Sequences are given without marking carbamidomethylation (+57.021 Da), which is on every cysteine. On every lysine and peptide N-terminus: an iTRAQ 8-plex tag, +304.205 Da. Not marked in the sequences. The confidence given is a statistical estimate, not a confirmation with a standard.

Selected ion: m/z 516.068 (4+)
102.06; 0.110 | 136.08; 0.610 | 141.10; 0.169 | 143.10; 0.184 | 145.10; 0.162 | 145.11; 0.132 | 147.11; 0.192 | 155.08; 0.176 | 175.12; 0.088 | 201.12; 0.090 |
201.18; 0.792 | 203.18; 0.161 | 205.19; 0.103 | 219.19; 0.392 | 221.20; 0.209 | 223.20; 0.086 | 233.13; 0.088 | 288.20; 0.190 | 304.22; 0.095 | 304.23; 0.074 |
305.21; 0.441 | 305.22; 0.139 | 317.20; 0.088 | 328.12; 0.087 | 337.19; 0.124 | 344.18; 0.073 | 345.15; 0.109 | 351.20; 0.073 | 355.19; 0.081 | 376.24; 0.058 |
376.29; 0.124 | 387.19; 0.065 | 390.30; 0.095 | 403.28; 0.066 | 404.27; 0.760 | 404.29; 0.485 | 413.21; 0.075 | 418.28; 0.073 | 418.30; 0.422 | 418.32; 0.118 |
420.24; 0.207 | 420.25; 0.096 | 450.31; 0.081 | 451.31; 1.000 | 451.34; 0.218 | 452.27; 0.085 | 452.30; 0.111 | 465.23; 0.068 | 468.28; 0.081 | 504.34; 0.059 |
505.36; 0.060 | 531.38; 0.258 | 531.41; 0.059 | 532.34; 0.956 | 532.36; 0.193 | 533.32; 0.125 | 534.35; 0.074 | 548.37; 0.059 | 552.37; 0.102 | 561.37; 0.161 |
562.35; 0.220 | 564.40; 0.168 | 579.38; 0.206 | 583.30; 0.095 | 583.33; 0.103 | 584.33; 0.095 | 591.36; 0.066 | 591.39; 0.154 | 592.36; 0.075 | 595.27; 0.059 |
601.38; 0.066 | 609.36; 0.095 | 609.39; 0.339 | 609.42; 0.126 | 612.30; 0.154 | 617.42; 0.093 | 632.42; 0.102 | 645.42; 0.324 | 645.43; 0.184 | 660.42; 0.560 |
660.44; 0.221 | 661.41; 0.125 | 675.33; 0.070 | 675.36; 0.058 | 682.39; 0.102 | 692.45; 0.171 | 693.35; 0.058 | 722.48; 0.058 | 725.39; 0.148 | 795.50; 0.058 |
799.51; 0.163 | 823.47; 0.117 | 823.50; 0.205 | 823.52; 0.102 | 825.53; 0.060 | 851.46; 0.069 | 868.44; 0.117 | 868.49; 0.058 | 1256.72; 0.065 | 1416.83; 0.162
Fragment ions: y1 +K at 451.31; y2 +Q at 579.38; y3 +L at 692.45; y4++ +L at 403.28; y10 at 1416.83; b1 +V at 404.27; b2 +Q at 532.34; b3 +L at 645.42; b5 +PG at 799.51; b9 at 1256.72; y2-H2O at 561.37; y2-NH3 at 562.35; a1 at 376.29; a2 at 504.34; a3 at 617.42; PGLS internal at 355.19; cleaved tag at 305.21
Rank 1: VQLPGLSQELLQK
Match probability: 0.99
Alternatives: n/a
Theoretical neutral mass: 2060.2455 Da
Matched intensity: 29%
Backbone bonds with an ion: 8 of 12
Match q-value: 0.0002
Neutral mass: 2060.243 Da
Order not shown by the fragments: P4-G5, L6-E9

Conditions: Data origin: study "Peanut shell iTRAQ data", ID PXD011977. Sample organism: Arachis hypogaea. Sample details: run type: fraction series; material: shell; extract: high-pH reversed-phase peptide fraction; itraq channels: mixed treatment conditions. Proteolytic enzyme: trypsin. The instrument in this experiment was TripleTOF 5600.